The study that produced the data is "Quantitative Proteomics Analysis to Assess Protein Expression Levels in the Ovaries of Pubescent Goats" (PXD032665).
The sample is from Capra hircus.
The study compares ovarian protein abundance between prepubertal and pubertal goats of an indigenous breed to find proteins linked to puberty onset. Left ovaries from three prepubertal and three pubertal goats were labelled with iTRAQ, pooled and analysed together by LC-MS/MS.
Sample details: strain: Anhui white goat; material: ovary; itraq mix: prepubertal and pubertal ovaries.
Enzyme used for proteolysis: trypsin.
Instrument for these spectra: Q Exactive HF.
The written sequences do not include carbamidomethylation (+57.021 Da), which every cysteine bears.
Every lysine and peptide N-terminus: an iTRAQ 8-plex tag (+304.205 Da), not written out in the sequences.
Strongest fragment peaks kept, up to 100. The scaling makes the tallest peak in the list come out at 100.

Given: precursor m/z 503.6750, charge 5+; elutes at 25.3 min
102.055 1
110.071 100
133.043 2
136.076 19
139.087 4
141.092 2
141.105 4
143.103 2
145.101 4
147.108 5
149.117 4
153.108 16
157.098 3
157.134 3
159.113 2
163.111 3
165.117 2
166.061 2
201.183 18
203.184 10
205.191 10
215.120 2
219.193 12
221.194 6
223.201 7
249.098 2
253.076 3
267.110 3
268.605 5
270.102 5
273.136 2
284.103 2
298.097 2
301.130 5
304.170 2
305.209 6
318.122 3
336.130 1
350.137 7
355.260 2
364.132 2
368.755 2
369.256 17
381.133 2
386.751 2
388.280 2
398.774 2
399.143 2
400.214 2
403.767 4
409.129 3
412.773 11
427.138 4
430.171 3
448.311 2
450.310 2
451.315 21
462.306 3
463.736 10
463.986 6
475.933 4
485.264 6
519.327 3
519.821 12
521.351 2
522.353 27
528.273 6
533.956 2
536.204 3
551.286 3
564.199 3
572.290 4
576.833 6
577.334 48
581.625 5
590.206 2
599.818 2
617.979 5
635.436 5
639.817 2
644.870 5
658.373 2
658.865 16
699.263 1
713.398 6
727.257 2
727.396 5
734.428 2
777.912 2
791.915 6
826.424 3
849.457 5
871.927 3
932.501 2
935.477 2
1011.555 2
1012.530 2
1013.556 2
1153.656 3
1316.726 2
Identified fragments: imm(E) at 102.055, imm(H) at 110.071, imm(C(cam)) at 133.043, imm(Y) at 136.076, int CH-CO at 270.102, int CH at 298.097, int YH at 301.130, cleaved tag at 305.209, b1^2+ at 369.256, y4^2+ at 386.751, y7^3+ at 400.214, b2-H2O^2+ at 403.767, int HEC-H2O at 409.129, b2^2+ at 412.773, int HEC at 427.138, int YHE at 430.171, y1 at 451.315, b3^2+ at 462.306, b7^3+ at 485.264, b4^2+ at 519.821, y2 at 522.353, b8^3+ at 528.273, int HECH at 564.199, b5^2+ at 577.334, b9^3+ at 581.625, y7^2+ at 599.818, y3 at 635.436, b6^2+ at 658.865, b7^2+ at 727.396, b8^2+ at 791.915, b9^2+ at 871.927, b5 at 1153.656, b6 at 1316.726
Proposed peptides: {"KSVDDYHECHLAK": "near certain, 99%"}
Molecular formula: C89[13C]21H176N29[15N]3O32S; Mass error: -3.1 ppm; Intensity explained: 58%